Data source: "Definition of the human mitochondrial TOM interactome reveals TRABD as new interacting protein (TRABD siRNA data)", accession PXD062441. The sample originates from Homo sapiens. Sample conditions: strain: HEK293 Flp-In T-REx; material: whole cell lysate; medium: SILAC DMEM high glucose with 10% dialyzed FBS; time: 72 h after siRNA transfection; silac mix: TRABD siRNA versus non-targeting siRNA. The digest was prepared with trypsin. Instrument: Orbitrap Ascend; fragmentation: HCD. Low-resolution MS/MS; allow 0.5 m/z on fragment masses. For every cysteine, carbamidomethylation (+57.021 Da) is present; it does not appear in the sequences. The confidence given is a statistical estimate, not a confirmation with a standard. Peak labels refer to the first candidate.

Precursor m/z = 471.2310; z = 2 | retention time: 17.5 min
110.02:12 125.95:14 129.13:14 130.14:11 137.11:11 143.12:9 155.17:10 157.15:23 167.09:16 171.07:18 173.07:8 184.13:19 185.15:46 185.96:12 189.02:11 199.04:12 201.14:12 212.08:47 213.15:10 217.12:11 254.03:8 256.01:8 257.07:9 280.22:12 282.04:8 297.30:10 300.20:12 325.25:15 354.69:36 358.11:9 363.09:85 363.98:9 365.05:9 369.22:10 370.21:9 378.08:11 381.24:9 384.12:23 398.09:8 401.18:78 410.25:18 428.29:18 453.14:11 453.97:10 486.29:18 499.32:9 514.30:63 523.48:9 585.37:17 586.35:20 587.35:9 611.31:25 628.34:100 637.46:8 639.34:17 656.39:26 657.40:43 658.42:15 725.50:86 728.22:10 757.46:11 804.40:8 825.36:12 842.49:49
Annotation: {"y1": 185.15, "y2": 300.20, "y3": 401.18, "y4": 514.30, "y5": 628.34, "y6": 725.50, "y6^2+": 363.09, "b2": 217.12, "b4": 428.29, "y1-H2O": 167.09, "y5-NH3": 611.31, "b2-H2O": 199.04, "b4-H2O": 410.25, "a2": 189.02}
Best hit: ESPNITDR[Label:13C(6)15N(4)]
Estimated probability: 99%
Monoisotopic mass: 940.4489 Da | Precursor error: -1.6 ppm | Backbone bonds with an ion: 6 of 7 | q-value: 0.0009 | Taxon: Homo sapiens